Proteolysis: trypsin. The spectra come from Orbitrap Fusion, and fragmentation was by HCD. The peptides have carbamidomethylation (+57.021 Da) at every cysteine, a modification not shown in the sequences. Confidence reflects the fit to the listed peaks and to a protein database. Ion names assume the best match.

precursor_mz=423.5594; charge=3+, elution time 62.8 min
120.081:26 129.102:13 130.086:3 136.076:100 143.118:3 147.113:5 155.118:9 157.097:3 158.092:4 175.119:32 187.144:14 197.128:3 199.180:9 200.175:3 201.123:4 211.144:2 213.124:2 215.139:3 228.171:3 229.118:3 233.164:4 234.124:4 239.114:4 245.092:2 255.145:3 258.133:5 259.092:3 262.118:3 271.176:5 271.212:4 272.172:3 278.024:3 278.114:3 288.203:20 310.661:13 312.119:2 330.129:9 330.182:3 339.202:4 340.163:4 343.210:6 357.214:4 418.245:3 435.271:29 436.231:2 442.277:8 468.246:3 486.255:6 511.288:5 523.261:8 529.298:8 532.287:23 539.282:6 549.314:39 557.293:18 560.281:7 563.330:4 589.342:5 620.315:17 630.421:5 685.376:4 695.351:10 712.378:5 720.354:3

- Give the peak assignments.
  120.081	immonium F
136.076	immonium Y
158.092	y_1-NH3+
175.119	y_1+
201.123	ID-CO internal
229.118	ID internal
234.124	NF-CO internal
262.118	NF internal
271.176	y_2-NH3+
278.114	YN internal
288.203	y_2+
339.202	b_3-H2O+
357.214	b_3+
418.245	y_3-NH3+
435.271	y_3+
468.246	b_4-H2O+
486.255	b_4+
529.298	a_5+
532.287	y_4-NH3+
539.282	b_5-H2O+
549.314	y_4+
557.293	b_5+
695.351	y_5-NH3+
712.378	y_5+
720.354	b_6+

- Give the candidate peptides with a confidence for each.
  KIDEAYNFIR (confident)

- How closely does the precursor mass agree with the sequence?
  The computed m/z is 423.5593; the error is therefore +0.2 ppm.

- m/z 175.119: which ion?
  Peak m/z 175.119 -> y_1+: the last residue (R), charge 1+.

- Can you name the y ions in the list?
  y1, y2, y3, y4 and y5.